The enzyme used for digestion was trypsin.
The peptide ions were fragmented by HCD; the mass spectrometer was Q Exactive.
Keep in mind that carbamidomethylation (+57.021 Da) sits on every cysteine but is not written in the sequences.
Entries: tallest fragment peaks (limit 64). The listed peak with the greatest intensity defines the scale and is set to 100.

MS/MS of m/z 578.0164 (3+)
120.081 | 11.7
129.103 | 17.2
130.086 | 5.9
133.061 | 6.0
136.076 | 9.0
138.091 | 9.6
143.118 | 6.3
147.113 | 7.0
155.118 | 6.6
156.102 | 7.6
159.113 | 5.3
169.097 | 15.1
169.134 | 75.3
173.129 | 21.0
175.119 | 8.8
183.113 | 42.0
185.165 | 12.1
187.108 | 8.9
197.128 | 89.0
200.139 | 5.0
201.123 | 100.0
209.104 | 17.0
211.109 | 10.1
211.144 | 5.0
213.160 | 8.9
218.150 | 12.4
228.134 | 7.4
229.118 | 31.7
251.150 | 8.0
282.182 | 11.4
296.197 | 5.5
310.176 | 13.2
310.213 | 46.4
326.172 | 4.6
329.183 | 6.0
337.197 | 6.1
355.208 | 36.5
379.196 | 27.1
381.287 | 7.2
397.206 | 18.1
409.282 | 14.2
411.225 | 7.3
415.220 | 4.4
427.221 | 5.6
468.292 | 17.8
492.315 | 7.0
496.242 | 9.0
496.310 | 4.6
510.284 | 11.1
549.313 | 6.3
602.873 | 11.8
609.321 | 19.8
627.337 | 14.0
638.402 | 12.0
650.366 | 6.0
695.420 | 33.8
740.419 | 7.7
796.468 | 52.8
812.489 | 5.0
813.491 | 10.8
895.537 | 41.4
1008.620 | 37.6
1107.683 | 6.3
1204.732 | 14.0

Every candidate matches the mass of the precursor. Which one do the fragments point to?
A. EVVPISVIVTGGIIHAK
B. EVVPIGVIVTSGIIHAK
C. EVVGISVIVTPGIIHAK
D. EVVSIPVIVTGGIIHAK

Candidate D: EVVSIPVIVTGGIIHAK.

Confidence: 0.99
Peak identities: y_1-H2O 129.103, y_1-NH3 130.086, y_1 147.113, VS-CO internal 159.113, VS-H2O internal 169.097, PV-CO internal 169.134, VI-CO internal 185.165, VS internal 187.108, PV internal 197.128, y_2-H2O 200.139, a_2 201.123, HA internal 209.104, b_2-H2O 211.109, IP internal 211.144, VI internal 213.160, y_2 218.150, GGI internal 228.134, b_2 229.118, IH internal 251.150, b_3-H2O 310.176, IPV internal 310.213, TGGI internal 329.183, y_3-H2O 337.197, y_3 355.208, b_4-H2O 397.206, PVIV internal 409.282, b_4 415.220, y_4 468.292, y_12++ 602.873, y_6 638.402, y_7 695.420, y_8 796.468, y_9 895.537, y_10 1008.620, y_11 1107.683, y_12 1204.732